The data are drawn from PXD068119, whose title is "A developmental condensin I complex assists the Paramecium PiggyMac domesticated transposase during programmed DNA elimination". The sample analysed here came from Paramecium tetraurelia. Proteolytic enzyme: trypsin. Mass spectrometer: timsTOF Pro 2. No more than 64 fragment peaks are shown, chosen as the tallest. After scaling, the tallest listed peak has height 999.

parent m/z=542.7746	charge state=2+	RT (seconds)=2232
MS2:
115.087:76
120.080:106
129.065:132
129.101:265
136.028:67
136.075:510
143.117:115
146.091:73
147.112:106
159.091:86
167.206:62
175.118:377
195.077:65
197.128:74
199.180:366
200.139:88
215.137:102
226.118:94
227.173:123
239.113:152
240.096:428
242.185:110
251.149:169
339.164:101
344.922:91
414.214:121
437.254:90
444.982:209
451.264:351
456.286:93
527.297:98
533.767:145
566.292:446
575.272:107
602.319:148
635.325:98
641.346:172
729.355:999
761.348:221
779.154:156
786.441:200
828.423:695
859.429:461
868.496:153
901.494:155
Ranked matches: {"QQVYDIYR": 0.99}
Modifications: none
Molecular formula: C49H73N13O15
Calculated monoisotopic mass: 1083.5349 Da
Error: -0.2 ppm
Share of listed intensity explained: 46%
Protein's organism: Paramecium tetraurelia
Observed mass: 1083.535 Da
Residues whose order the peaks leave open: I6-Y7
Interpreted peaks:
y5: 729.355
y6: 828.423
Y immonium: 136.075
y4: 566.292
b2-NH3: 240.096
y1: 175.118
y3: 451.264
b2-H2O: 239.113
p-H2O++: 533.767
b3-NH3: 339.164